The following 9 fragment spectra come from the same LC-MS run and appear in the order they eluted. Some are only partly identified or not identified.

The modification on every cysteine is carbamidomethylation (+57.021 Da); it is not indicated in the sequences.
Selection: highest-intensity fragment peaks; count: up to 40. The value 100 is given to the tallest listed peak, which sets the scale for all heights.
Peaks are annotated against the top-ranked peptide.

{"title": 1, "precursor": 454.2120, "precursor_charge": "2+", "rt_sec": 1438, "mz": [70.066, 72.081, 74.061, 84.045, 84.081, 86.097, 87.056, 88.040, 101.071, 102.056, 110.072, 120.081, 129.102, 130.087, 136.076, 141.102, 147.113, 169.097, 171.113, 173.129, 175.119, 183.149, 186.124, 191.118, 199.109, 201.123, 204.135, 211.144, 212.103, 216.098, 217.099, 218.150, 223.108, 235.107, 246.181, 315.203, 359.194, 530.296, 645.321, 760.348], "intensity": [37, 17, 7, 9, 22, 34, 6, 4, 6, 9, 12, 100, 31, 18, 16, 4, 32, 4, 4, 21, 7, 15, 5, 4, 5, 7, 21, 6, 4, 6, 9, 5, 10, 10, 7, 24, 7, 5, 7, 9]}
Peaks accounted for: 147.113 y1 +K, 218.150 y2 +A, 315.203 y3 +P, 530.296 y5 +TN, 645.321 y6 +D, 760.348 y7 +D, 129.102 y1-H2O, 130.087 y1-NH3, 201.123 y2-NH3, 235.107 a2, 141.102 internal PA-CO, 169.097 internal PA, 212.103 internal NP, 216.098 internal TN, 70.066 imm P, 74.061 imm T, 84.081 imm K-NH3, 87.056 imm N, 88.040 imm D, 120.081 imm F
Best match: FDDTNPAK
Posterior probability: 99%
Next best: nothing close
Molecular formula: C39H58N10O15
Matched intensity: 60%
Source protein: glutamate--tRNA ligase (ears-1, Q23315)
Measured neutral mass: 906.409 Da

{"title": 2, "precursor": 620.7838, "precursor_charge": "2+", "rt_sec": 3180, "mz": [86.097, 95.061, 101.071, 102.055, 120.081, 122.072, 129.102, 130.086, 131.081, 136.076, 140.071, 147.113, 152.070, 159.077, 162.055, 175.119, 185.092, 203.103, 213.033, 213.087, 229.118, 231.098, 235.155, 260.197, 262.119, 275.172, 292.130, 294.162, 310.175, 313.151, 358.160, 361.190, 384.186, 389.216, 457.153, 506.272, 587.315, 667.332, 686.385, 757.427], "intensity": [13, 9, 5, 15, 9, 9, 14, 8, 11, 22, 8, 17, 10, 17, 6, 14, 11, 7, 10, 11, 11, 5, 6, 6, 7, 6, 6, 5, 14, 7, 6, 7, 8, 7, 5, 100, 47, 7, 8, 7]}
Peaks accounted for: 147.113 y1 +K, 310.175 y2 +Y, 667.332 y5 +EEV, 231.098 b2 +ET, 129.102 y1-H2O, 130.086 y1-NH3, 213.087 b2-H2O, 457.153 b4-H2O, 102.055 a1, 203.103 a2, 358.160 internal VEE, 136.076 imm Y
Best match: ETEDVEEVYK
Posterior probability: 90%
Next best: nothing close
Molecular formula: C53H81N11O23
Matched intensity: 26%
Source protein: Large ribosomal subunit protein mL52 (CELE_Y95D11A.1, Q9U1P7)
Measured neutral mass: 1239.553 Da

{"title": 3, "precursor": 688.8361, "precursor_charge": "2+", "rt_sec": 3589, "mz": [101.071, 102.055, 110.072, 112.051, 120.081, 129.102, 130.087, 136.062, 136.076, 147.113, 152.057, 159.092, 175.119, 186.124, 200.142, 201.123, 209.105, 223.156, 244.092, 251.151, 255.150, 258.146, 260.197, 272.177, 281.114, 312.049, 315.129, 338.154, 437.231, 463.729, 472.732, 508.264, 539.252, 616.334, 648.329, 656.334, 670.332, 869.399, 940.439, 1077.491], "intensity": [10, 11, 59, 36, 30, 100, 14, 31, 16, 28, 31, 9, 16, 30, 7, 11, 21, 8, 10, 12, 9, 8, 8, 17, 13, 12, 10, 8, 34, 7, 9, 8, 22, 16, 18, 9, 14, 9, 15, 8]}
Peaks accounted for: 281.114 y2 +FD, 869.399 y9, 940.439 y10 +A, 1077.491 y11 +H, 539.252 y11^2, 437.231 b3 +WLH, 508.264 b4 +A, 272.177 a2, 110.072 imm H, 120.081 imm F, 159.092 imm W
Best match: WLHAATSGSGKFD
Posterior probability: 90%
Next best: nothing close
Molecular formula: C62H89N17O19
Matched intensity: 30%
Source protein: Nucleoside hydrolase (Y43F8C.13, Q9XWN7)
Measured neutral mass: 1375.658 Da

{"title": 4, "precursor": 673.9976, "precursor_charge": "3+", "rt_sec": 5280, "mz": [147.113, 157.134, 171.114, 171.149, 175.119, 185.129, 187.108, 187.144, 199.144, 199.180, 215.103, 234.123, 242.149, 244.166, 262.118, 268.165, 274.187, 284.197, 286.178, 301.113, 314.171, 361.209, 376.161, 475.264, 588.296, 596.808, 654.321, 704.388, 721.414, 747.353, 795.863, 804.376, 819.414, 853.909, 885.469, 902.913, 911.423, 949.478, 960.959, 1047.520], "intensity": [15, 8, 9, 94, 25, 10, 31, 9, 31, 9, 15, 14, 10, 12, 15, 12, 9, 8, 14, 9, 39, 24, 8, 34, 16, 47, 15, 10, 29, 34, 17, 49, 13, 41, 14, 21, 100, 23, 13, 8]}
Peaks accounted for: 175.119 y1 +R, 721.414 y5, 361.209 y5^2, 475.264 y7^2 +ID, 596.808 y9^2 +QD, 654.321 y10^2 +D, 747.353 y12^2 +GE, 804.376 y13^2 +N, 853.909 y14^2 +V, 911.423 y15^2 +D, 960.959 y16^2 +V, 199.144 b2 +VV, 314.171 b3 +D, 704.388 y5-NH3, 819.414 y6-NH3, 1047.520 y8-NH3, 588.296 y9-NH3^2, 795.863 y13-NH3^2, 902.913 y15-NH3^2, 171.149 a2, 286.178 a3, 187.108 internal VD-CO, 215.103 internal VD, 301.113 internal NGE
Best match: VVDVNGEDQDIDYLNRR
Posterior probability: 99%
Next best: nothing close
Molecular formula: C84H134N26O32
Matched intensity: 80%
Source protein: Lamin-1 (lmn-1, Q21443)
Measured neutral mass: 2018.971 Da

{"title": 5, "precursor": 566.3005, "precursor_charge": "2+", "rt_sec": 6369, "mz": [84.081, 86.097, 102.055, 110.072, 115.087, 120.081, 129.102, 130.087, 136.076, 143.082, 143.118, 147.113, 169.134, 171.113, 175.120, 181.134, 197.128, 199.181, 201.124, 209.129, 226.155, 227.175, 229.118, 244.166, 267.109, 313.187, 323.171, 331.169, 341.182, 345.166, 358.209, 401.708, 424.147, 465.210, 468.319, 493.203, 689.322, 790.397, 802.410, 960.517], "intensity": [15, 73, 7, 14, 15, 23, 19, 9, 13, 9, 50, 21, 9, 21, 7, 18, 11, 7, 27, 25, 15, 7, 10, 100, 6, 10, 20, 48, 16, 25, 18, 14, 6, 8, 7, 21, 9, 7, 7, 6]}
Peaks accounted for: 147.113 y1 +K, 790.397 y7, 229.118 b2 +DL, 129.102 y1-H2O, 130.087 y1-NH3, 201.124 a2, 84.081 imm K-NH3, 86.097 imm L/I, 102.055 imm E
Best match: DLINEALSEK
Posterior probability: 90%
Next best: nothing close
Molecular formula: C48H82N12O19
Matched intensity: 25%
Source protein: CPG4 domain-containing protein (CELE_E01G4.6, G5EDV0)
Measured neutral mass: 1130.586 Da

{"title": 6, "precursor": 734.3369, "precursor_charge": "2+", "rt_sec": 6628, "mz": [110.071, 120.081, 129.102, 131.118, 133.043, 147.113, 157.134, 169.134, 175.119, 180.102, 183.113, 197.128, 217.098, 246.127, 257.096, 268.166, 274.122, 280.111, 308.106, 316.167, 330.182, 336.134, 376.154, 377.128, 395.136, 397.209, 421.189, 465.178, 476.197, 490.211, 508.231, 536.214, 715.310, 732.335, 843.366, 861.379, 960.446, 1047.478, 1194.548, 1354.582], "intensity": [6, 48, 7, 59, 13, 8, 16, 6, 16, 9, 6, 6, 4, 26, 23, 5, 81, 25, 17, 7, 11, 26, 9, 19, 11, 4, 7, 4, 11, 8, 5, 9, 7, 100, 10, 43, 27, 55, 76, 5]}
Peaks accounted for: nothing assigned
Best match: unassigned
Measured neutral mass: 1466.659 Da

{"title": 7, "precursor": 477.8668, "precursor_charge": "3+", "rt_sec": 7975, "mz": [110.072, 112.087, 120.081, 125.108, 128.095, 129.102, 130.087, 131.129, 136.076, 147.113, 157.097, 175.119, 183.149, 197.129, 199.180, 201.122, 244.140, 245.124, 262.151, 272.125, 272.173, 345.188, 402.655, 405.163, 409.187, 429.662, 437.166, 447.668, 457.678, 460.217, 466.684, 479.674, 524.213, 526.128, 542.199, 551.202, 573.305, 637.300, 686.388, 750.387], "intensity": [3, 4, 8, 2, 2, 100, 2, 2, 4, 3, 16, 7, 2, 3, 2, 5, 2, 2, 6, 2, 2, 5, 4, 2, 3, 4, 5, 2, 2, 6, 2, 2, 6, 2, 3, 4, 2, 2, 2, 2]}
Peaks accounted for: nothing assigned
Best match: unidentified
Measured neutral mass: 1430.579 Da

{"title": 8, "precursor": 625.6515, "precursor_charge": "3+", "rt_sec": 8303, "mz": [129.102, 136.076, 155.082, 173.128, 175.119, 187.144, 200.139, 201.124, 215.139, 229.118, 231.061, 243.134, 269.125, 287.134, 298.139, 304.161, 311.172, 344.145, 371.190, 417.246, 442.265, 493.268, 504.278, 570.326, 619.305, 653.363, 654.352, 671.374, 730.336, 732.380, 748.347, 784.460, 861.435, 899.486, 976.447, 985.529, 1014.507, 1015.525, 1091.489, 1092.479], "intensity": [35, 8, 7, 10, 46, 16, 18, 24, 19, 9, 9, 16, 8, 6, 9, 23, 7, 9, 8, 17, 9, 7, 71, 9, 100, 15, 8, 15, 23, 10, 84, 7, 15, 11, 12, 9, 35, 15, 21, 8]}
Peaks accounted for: 175.119 y1 +R, 304.161 y2 +E, 417.246 y3 +L, 504.278 y4 +S, 619.305 y5 +D, 748.347 y6 +E, 861.435 y7 +L, 976.447 y8 +D, 1091.489 y9 +D, 200.139 b2 +AK, 442.265 b4 +LE, 570.326 b5 +Q, 671.374 b6 +T, 784.460 b7 +L, 899.486 b8 +D, 1014.507 b9 +D, 287.134 y2-NH3, 730.336 y6-H2O, 653.363 b6-H2O, 654.352 b6-NH3, 173.128 internal SL-CO, 187.144 internal TL-CO, 201.124 internal SL, 215.139 internal TL, 229.118 internal LD, 231.061 internal DD, 243.134 internal LE, 344.145 internal LDD, 371.190 internal LEQ
Best match: AKLEQTLDDLEDSLER
Posterior probability: 98%
Next best: nothing close
Molecular formula: C78H131N21O32
Matched intensity: 84%
Source protein: Myosin-4 (unc-54, P02566)
Measured neutral mass: 1873.933 Da

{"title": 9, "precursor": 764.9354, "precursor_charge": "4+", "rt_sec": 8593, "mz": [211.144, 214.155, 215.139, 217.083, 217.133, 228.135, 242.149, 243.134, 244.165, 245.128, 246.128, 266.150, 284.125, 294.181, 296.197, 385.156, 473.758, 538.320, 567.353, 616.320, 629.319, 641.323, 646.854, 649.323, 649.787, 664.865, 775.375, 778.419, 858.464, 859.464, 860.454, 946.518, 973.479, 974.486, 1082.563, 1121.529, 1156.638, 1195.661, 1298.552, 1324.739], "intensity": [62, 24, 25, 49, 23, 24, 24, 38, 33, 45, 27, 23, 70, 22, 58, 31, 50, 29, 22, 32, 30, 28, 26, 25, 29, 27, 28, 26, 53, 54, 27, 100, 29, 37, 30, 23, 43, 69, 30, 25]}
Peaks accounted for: 294.181 y2 +FK, 778.419 y6, 946.518 y8 +PA, 473.758 y8^2, 1156.638 y10 +PL, 1324.739 y12 +PA, 629.319 b6, 1082.563 b10, 1195.661 b11 +I, 646.854 b12^2 +P, 858.464 b16-NH3^2, 244.165 a3, 266.150 internal PAP, 296.197 internal PVV, 538.320 internal PVVLE
Best match: VATEEVKPVEIPVVLEPAPLPAINAWFK
Posterior probability: 90%
Next best: nothing close
Molecular formula: C146H230N32O39
Matched intensity: 43%
Source protein: La-related protein 1 (larp-1, D5MCN2)
Measured neutral mass: 3055.712 Da

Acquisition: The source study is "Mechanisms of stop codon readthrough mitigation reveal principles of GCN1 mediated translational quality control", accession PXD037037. Species listed for the study: Caenorhabditis elegans and Homo sapiens. The peptides result from digestion with trypsin. Which instrument and fragmentation? Q Exactive HF and HCD.